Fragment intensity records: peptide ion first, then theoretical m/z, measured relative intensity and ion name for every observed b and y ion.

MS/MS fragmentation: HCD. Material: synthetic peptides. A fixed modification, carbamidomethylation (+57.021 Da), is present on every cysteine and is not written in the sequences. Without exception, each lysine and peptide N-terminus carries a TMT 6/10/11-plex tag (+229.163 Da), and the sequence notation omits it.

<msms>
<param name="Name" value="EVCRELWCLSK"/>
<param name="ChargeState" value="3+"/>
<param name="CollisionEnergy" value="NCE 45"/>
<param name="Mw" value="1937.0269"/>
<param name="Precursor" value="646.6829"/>
<mz_array>1362.650 1202.619 1164.628 1035.586 1016.540 922.502 903.456 790.418 781.886 774.413 740.884 736.422 681.828 618.312 601.813 576.392 508.773 463.308 458.281 452.231 387.710 376.276 359.213</mz_array>
<intensity_array>2 5 7 7 8 25 8 7 2 4 2 60 17 36 10 49 8 100 74 18 28 58 83</intensity_array>
<label>"b8" "b7" "y7" "y6" "b6" "y5" "b5" "y10^2" "b10^2" "b4" "y9^2" "y4" "b8^2" "b3" "b7^2" "y3" "b6^2" "y2" "b2" "b5^2" "b4^2" "y1" "b1"</label>
</msms>

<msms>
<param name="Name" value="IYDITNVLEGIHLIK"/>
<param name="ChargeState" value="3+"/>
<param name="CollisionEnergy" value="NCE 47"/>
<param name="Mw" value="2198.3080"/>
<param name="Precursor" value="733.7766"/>
<mz_array>1347.736 1290.714 1161.672 1048.588 949.519 909.608 835.476 739.503 734.429 621.345 602.444 506.318 489.360 376.276 370.255 343.254</mz_array>
<intensity_array>2 1 2 11 35 2 19 12 29 100 41 14 78 71 9 28</intensity_array>
<label>"b10" "b9" "b8" "b7" "b6" "y6" "b5" "y4" "b4" "b3" "y3" "b2" "y2" "y1" "y4^2" "b1"</label>
</msms>

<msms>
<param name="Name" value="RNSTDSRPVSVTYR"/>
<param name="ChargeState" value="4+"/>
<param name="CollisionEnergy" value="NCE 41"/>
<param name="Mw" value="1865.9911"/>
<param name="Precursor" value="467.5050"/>
<mz_array>890.453 821.452 803.421 765.415 741.371 724.399 714.891 688.394 684.349 665.357 640.833 625.330 621.841 590.309 538.298 532.796 523.781 510.613 489.280 476.930 445.730 443.907 439.230 414.897 411.229 402.214 386.271 381.874 349.523 344.701 338.182 294.177 250.661 193.639 175.119</mz_array>
<intensity_array>7 60 18 1 6 18 2 1 6 7 7 74 3 18 21 85 8 4 2 7 19 18 41 3 5 100 6 1 9 6 17 3 6 14 66</intensity_array>
<label>"b6" "y7" "b5" "b12^2" "y13^2" "y6" "b11^2" "b4" "y12^2" "b10^2" "y11^2" "y5" "b9^2" "y10^2" "y4" "y9^2" "b7^2" "b12^3" "y8^2" "b11^3" "b6^2" "b10^3" "y3" "b9^3" "y7^2" "b5^2" "b1" "b8^3" "b7^3" "b4^2" "y2" "b3^2" "b2^2" "b1^2" "y1"</label>
</msms>

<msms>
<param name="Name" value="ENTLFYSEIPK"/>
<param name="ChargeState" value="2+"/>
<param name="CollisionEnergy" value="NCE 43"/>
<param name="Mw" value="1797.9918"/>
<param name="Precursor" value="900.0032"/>
<mz_array>1326.678 1213.594 1112.619 1084.551 997.519 965.551 834.456 802.487 715.455 687.387 586.413 574.303 473.328 473.256 376.276 359.213</mz_array>
<intensity_array>2 7 1 8 10 2 28 3 1 40 6 47 100 24 21 25</intensity_array>
<label>"b9" "b8" "y7" "b7" "b6" "y6" "b5" "y5" "y4" "b4" "y3" "b3" "y2" "b2" "y1" "b1"</label>
</msms>

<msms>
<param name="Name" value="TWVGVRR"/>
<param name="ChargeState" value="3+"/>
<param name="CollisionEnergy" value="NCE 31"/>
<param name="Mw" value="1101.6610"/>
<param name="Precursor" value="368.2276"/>
<mz_array>772.456 673.387 616.366 586.378 517.297 487.310 430.288 386.731 331.218 293.693 244.159 175.119</mz_array>
<intensity_array>7 7 10 6 67 24 9 17 38 6 5 100</intensity_array>
<label>"y6" "b4" "b3" "y5" "b2" "y4" "y3" "y6^2" "b1" "y5^2" "y4^2" "y1"</label>
</msms>

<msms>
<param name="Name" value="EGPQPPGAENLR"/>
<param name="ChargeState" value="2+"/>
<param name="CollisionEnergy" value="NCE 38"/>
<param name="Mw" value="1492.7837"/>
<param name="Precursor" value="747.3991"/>
<mz_array>1319.679 1206.595 1135.585 1092.552 1078.564 981.511 963.510 892.473 853.453 835.451 756.400 659.347 641.346 602.326 531.289 513.287 427.230 416.234 402.246 378.704 359.213 288.203 175.119</mz_array>
<intensity_array>5 5 35 5 13 3 5 4 59 5 18 6 100 3 3 9 9 36 24 3 66 7 34</intensity_array>
<label>"b11" "b10" "y11" "b9" "y10" "y9" "b8" "b7" "y8" "b6" "y7" "y6" "b4" "y5" "y4" "b3" "y8^2" "b2" "y3" "y7^2" "b1" "y2" "y1"</label>
</msms>

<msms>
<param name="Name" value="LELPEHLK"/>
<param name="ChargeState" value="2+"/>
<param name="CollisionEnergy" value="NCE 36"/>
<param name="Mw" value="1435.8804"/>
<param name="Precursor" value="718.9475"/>
<mz_array>1094.641 1061.619 965.598 948.535 852.514 811.476 755.461 682.434 626.419 585.381 489.360 483.303 474.771 472.297 426.761 376.276 343.254</mz_array>
<intensity_array>19 13 23 23 95 24 6 2 34 60 36 6 5 100 6 63 31</intensity_array>
<label>"y7" "b7" "y6" "b6" "y5" "b5" "y4" "b4" "y3" "b3" "y2" "y6^2" "b6^2" "b2" "y5^2" "y1" "b1"</label>
</msms>

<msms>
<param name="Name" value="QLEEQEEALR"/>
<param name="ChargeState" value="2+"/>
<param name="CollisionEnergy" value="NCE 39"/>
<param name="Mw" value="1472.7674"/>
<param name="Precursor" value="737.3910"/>
<mz_array>1299.663 1186.579 1116.553 1115.542 1003.469 986.499 874.427 857.457 745.384 729.398 617.325 600.355 488.283 471.313 359.240 358.229 288.203 175.119</mz_array>
<intensity_array>6 8 25 14 10 17 13 19 16 38 5 40 29 32 59 88 10 100</intensity_array>
<label>"b9" "b8" "y9" "b7" "y8" "b6" "y7" "b5" "y6" "b4" "y5" "b3" "y4" "b2" "y3" "b1" "y2" "y1"</label>
</msms>